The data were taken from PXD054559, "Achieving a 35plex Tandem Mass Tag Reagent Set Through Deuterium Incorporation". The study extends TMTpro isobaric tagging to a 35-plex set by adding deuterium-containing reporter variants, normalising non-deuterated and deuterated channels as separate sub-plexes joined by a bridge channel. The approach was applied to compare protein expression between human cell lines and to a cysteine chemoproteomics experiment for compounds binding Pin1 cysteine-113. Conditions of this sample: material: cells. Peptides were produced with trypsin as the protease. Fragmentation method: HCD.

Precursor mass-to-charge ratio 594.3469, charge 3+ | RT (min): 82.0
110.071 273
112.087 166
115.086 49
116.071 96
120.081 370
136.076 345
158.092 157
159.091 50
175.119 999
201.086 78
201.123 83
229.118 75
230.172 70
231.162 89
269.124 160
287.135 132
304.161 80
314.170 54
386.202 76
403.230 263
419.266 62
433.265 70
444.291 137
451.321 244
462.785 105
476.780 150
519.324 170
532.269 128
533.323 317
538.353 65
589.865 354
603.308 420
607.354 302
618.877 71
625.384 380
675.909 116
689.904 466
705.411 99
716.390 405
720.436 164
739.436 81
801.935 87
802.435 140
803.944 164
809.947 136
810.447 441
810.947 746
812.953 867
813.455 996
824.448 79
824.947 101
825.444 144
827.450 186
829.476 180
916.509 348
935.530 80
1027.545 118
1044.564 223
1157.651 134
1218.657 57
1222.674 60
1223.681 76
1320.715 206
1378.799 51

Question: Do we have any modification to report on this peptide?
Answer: Modified: yes (a TMTpro tag on the N-terminus).

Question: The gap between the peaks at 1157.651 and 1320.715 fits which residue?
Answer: The interval measures 163.064 and matches tyrosine (Y), residue mass 163.063.

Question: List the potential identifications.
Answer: (+304.21)-RYLQSLLAEVER [very high, 99%]

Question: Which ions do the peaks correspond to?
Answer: y1 (175.12), y2 (304.16), y3 (403.23), y4 (532.27), y5 (603.31), y6 (716.39), y7 (829.48), y8 (916.51), y9 (1044.56), y10 (1157.65), y11 (1320.72), b1++ (231.16), b4++ (433.27), b5++ (476.78), b6++ (533.32), b7++ (589.87), b8++ (625.38), b9 (1378.80), b9++ (689.90), b10++ (739.44), y1-NH3 (158.09), y2-NH3 (287.14), y3-NH3 (386.20), y9-NH3 (1027.55), b2-NH3 (607.35), b3-NH3 (720.44), b5-NH3 (935.53), int(AE) (201.09), int(SL) (201.12), int(EV) (229.12), int(LAE) (314.17), imm. R-NH3 (112.09), imm. Y (136.08)

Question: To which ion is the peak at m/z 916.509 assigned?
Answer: The ion y8 accounts for m/z 916.509: the last 8 residues (SLLAEVER), charge 1+.

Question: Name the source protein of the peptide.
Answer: Luc7-like protein 3 (LUC7L3, O95232), residues 87 to 98.

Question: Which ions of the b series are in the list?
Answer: b1, b4, b5, b6, b7, b8, b9 and b10.

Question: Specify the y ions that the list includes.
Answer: y1, y2, y3, y4, y5, y6, y7, y8, y9, y10 and y11.